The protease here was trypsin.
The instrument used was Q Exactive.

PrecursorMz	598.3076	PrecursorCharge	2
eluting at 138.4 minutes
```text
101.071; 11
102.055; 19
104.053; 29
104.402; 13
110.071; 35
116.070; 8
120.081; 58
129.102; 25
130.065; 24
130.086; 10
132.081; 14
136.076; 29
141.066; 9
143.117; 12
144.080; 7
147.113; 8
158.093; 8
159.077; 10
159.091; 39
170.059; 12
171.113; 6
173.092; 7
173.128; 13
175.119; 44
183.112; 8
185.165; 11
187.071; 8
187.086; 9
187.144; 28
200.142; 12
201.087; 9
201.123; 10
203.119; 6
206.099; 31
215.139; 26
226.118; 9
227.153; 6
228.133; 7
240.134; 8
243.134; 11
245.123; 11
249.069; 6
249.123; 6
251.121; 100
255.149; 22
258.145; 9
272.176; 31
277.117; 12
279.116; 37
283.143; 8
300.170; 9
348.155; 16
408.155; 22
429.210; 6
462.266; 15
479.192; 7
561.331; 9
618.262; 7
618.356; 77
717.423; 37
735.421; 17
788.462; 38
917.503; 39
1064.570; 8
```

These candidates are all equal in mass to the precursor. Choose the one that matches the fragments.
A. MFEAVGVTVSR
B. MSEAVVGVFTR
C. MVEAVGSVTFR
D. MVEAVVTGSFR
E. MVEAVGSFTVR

Candidate A, MFEAVGVTVSR. b and y ion matches: 11 for A, 2 for B, 2 for C, 2 for D and 2 for E.

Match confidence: 0.99
Annotated peaks: a2 at 251.12, y6 at 618.36, imm. F at 120.08, y1 at 175.12, y9 at 917.50, y8 at 788.46, y7 at 717.42, b2 at 279.12, imm. M at 104.05, b3 at 408.16, imm. E at 102.06, int. FEA at 348.16, y4 at 462.27, int. VT-CO at 173.13, int. FE at 277.12, int. AV-CO at 143.12, y2-NH3 at 245.12, int. VT at 201.12, int. EA at 201.09, y5 at 561.33, int. GVT at 258.15, int. GVT-H2O at 240.13, y1-NH3 at 158.09, int. VT-H2O at 183.11, y10 at 1064.57, int. EA-CO at 173.09, int. AVG at 228.13, b4 at 479.19, int. FE-CO at 249.12, int. AV at 171.11